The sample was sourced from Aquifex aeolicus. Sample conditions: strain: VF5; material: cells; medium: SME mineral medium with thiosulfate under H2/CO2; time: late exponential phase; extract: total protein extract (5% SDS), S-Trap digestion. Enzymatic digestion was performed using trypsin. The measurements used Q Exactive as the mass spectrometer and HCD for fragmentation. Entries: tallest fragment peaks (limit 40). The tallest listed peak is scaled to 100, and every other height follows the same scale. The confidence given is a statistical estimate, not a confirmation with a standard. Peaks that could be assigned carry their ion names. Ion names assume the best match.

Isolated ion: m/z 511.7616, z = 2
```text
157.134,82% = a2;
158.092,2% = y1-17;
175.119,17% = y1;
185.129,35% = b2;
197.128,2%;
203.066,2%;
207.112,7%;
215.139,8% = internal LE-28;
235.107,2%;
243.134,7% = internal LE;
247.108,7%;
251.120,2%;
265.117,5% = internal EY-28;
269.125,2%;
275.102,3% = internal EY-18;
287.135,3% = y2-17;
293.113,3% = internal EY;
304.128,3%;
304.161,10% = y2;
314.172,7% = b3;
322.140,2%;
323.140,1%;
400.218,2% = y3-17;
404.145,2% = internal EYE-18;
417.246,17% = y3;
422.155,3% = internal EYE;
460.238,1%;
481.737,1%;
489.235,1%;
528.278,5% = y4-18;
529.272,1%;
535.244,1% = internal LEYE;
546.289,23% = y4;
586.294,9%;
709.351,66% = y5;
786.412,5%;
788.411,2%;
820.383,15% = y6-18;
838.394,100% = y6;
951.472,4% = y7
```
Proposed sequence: ALEYEIER
Conf.: 99%
Modified residues: none
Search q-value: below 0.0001
Protein: Aspartyl/glutamyl-tRNA(Asn/Gln) amidotransferase subunit B (gatB, O66766)
Organism: Aquifex aeolicus
Measured neutral mass: 1021.509 Da
Order not fixed by the main ion series: none